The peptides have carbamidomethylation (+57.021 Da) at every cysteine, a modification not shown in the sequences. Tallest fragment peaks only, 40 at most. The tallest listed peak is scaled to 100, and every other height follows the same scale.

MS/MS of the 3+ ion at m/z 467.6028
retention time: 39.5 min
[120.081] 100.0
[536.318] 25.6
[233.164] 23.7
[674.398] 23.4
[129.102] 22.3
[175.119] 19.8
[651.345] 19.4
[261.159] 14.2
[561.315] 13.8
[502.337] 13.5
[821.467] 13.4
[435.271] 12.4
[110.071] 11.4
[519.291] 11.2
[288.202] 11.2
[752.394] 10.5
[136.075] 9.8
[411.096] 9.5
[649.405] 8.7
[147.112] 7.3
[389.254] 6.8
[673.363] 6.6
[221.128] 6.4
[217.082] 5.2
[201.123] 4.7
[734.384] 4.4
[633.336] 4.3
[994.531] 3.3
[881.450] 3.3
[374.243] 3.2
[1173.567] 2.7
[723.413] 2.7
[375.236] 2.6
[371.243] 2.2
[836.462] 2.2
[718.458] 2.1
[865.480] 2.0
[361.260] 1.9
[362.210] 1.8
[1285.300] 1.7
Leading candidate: KFLLFTDTFLR (prob. 99%)
Modifications: none
Elemental formula: C69H105N15O16
Matched intensity: 68%
From protein: Endoribonuclease Dicer (DICER1, Q9UPY3)
Measured neutral mass: 1399.787 Da
Annotation: 175.119 y1; 288.202 y2; 435.271 y3; 536.318 y4; 651.345 y5; 752.394 y6; 389.254 b3; 502.337 b4; 649.405 b5; 865.480 b7; 519.291 y4-NH3; 633.336 y5-H2O; 734.384 y6-H2O; 881.450 y7-H2O; 994.531 y8-H2O; 371.243 b3-H2O; 361.260 a3; 217.082 internal-TD; 233.164 internal-FL-CO; 261.159 internal-FL; 362.210 internal-LFT; 374.243 internal-FLL; 120.081 imm(F)

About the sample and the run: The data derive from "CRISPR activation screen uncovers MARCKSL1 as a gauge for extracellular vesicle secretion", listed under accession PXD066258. Species: Homo sapiens. The proteins had been digested by trypsin. Fragmentation mode: HCD.